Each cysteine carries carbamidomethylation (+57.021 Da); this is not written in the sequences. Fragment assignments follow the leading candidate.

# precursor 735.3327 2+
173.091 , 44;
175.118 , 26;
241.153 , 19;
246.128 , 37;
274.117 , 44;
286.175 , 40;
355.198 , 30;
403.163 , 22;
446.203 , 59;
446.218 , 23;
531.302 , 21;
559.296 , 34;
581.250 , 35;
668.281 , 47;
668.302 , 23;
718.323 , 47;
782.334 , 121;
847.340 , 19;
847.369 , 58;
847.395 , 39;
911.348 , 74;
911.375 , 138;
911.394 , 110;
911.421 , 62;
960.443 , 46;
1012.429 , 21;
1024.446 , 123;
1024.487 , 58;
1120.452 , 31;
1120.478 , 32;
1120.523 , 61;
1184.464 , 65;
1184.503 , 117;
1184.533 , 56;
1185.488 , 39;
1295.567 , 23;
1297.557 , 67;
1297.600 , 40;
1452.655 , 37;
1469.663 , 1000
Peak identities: y_1 (175.12); y_4 (581.25); y_5 (668.28); y_6 (782.33); y_7 (911.38); y_8 (1024.45); y_9 (1184.50); y_10 (1297.56); b_2 (173.09); b_3 (286.18); b_4 (446.20); b_5 (559.30); b_11 (1295.57); y_6-CH4SO (718.32); y_7-CH4SO (847.37); y_9-CH4SO (1120.48); CIE internal (403.16)
Candidates, best first:
1. TAICIENSCM[Oxidation]VR, high
Mods: oxidation on M10 | Chemical formula: C57H100N18O21S3 | Theoretical neutral mass: 1468.6473 Da | Precursor mass error: +2.4 ppm | Intensity explained: 35% | Cleavages seen: 8 of 11 | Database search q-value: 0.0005 | Precursor neutral mass: 1468.651 Da

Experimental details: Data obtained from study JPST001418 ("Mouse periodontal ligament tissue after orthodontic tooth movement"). organism=Mus musculus. The study profiles the extracellular matrix proteome of mouse molar periodontal ligament and how it changes under mechanical loading. Orthodontic tooth movement was induced with a coil spring for 14 days, the contralateral molar served as control, and the mesial (compression) and distal (tension) sides of the ligament were laser-microdissected and analysed separately. Conditions of this sample: strain: C57BL/6J; material: periodontal ligament, mesial side (compression); treatment: none (contralateral control molar); time: 14 days. Proteolysis was carried out with trypsin. Data were collected on TripleTOF 5600.